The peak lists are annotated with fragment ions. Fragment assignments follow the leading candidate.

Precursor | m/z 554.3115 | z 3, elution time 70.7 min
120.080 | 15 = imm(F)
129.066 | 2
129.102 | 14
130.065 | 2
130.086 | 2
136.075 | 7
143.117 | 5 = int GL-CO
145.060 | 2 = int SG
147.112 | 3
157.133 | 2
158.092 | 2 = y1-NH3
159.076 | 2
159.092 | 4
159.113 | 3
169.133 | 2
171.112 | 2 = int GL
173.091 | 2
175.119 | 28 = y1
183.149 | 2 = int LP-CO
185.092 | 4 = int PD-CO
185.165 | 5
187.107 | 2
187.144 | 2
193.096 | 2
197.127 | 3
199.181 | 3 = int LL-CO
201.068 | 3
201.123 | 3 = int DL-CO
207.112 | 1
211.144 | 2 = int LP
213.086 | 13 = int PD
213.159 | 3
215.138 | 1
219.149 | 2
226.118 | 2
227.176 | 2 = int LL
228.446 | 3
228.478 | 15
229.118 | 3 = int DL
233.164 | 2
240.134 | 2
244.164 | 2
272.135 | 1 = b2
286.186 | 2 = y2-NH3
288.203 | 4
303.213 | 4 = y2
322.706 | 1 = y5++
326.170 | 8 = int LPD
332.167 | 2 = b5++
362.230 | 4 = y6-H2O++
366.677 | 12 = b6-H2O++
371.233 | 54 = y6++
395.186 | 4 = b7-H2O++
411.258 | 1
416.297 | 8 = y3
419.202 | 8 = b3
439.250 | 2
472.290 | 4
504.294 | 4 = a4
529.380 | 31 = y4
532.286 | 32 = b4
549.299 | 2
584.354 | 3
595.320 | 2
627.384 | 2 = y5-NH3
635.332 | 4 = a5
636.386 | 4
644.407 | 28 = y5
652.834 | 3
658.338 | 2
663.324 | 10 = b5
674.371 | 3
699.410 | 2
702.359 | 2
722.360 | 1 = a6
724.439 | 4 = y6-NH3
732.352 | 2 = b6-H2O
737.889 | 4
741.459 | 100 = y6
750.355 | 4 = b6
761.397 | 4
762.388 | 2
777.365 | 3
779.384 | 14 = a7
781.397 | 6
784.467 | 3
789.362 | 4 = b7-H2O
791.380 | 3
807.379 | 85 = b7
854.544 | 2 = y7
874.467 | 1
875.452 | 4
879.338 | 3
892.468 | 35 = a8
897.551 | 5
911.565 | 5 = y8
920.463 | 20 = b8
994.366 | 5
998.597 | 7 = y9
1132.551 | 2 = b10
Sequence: RDFLMSGLPDLLKR
Match probability: 0.99
Elemental formula: C74H125N21O20S; Error: -0.2 ppm; Matched intensity: 78%; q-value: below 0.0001; From protein: ATPase family AAA domain-containing protein 5 (ATAD5, Q96QE3); Location: 835-848; Taxon: Homo sapiens

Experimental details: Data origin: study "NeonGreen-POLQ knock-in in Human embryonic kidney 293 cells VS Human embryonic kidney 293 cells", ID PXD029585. The specimen is from Homo sapiens. Sample conditions: strain: HEK-293T; material: nuclear extract; extract: mNeonGreen-Trap immunoprecipitation. The peptides come from proteins digested with trypsin. MS/MS on Orbitrap Exploris 480, fragmentation by HCD.